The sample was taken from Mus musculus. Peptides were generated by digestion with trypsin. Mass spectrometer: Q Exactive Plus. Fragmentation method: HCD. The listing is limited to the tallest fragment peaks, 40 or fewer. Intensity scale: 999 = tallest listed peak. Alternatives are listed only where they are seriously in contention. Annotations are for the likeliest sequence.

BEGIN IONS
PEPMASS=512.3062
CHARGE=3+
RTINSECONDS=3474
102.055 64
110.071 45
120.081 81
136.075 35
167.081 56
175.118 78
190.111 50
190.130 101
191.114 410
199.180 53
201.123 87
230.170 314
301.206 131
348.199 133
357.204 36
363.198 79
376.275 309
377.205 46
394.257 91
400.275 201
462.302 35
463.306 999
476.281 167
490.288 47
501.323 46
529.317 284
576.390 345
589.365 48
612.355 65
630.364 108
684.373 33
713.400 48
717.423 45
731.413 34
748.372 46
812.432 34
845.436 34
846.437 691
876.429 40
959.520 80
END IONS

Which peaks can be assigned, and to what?
mz,ion
102.055,imm. E
201.123,internal IS
230.170,intact tag
301.206,b1+
376.275,y1+
400.275,b2+
463.306,y2+
501.323,a3+
529.317,b3+
576.390,y3+
612.355,b4-H2O+
630.364,b4+
713.400,b5-H2O+
731.413,b5+
846.437,b6+
959.520,b7+

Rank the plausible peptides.
[TMT6plex]-AVETTDIISK[TMT6plex] (almost certain)

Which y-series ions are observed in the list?
y1, y2 and y3.

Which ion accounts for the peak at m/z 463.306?
The identity of the m/z 463.306 peak is y2+: the last 2 residues (SK), charge 1+.